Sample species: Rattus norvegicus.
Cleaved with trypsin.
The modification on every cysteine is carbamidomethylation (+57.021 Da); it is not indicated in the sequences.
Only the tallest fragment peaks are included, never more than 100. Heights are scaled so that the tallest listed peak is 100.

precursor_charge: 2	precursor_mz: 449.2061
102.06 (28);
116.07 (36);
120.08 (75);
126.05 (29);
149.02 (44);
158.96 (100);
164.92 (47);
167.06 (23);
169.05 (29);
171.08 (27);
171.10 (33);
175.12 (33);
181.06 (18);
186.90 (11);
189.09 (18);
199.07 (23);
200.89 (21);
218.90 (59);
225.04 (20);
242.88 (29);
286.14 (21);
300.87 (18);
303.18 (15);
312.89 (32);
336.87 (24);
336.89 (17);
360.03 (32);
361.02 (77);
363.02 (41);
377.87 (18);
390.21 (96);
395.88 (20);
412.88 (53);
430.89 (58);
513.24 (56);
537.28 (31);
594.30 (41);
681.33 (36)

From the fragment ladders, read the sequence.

Precursor m/z 449.2061 at 2+ works out to 896.398 Da neutral mass.

y ladder, read from the C-terminal end, beginning with water plus a proton (19.018):
y1 175.12: +156.10 = R
y2 303.18: +128.06 = Q
y3 390.21: +87.03 = S
y4 537.28: +147.07 = F
y5 594.30: +57.02 = G
y6 681.33: +87.03 = S
Gap between the last y ion and the whole peptide (MH+): 216.07 = possibly D + T, or E + S (order not shown)

What the steps support is [gap 216.07]SGFSQR; they leave the rest open.

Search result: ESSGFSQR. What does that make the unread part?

216.07: ES, 216.075 by calculation
Peptide mass: 896.399 Da (calculated).

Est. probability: 0.99
Assignments: {"102.06": "a1", "120.08": "immonium F", "175.12": "y1", "189.09": "a2", "199.07": "b2-H2O", "303.18": "y2", "390.21": "y3", "537.28": "y4", "594.30": "y5", "681.33": "y6"}